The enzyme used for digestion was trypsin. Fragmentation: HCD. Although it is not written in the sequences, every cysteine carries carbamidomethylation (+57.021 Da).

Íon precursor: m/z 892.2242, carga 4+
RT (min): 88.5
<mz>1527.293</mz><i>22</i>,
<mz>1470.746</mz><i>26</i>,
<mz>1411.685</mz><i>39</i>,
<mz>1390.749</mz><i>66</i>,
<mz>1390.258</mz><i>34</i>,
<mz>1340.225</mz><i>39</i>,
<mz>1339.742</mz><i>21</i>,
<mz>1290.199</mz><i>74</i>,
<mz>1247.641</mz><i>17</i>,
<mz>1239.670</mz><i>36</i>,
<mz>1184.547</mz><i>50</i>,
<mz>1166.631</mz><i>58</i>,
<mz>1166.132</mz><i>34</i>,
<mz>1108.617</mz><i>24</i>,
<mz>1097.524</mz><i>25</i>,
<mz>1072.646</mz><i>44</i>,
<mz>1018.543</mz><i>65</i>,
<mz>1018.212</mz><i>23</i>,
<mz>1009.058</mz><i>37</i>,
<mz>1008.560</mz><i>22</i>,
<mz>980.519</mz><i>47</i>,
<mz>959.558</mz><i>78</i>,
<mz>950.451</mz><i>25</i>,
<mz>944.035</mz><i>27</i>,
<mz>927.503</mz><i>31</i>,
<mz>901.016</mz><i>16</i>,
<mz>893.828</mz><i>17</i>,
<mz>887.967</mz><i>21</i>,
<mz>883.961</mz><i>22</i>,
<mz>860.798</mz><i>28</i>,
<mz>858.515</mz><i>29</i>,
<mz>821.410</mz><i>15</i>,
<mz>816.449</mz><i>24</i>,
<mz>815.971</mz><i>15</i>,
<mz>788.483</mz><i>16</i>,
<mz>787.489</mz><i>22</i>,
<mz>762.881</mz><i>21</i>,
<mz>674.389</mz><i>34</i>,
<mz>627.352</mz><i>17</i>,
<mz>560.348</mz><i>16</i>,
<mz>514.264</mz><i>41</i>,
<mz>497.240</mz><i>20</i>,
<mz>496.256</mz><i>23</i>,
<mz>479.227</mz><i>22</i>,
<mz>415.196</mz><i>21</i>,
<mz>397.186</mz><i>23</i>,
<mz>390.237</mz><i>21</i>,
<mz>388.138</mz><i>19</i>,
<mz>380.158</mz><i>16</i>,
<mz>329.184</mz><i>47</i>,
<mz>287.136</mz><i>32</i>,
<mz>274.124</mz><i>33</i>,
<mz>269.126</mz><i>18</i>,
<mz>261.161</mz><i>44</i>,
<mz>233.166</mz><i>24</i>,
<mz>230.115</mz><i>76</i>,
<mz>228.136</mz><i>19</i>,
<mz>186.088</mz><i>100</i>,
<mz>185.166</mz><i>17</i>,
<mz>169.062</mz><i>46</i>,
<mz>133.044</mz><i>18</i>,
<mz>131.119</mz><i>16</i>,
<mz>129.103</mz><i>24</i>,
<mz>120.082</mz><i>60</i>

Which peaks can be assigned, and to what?
120.082 = imm F, 129.103 = y1-H2O, 133.044 = imm C(cam), 169.062 = b2-NH3, 186.088 = b2, 228.136 = int QV, 230.115 = int QT, 269.126 = b3-H2O, 274.124 = int LC, 287.136 = b3, 329.184 = y6-NH3²⁺, 390.237 = y3, 397.186 = b4-H2O, 415.196 = b4, 496.256 = b5-H2O, 497.240 = b5-NH3, 514.264 = b5, 560.348 = y5, 627.352 = b6, 674.389 = y6, 787.489 = y7, 858.515 = y8, 887.967 = p-NH3⁴⁺, 944.035 = y18²⁺, 959.558 = y9, 980.519 = y27³⁺, 1008.560 = y19²⁺, 1009.058 = y19²⁺ iso1, 1018.212 = y28³⁺, 1018.543 = y28³⁺ iso1, 1072.646 = y10, 1108.617 = y21²⁺, 1166.132 = y22²⁺, 1166.631 = y22²⁺ iso1, 1239.670 = y23²⁺, 1247.641 = b23²⁺, 1290.199 = y24²⁺, 1339.742 = y25²⁺, 1390.258 = y26²⁺, 1390.749 = y26²⁺ iso1

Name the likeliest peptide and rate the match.
GQTQVLCTVTFDSLESGIKSDQVITAINGIKDK
ID confidence: 99%
Alternatives: none

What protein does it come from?
Polyribonucleotide nucleotidyltransferase 1, mitochondrial (PNPT1, Q8TCS8), residues 389 to 421.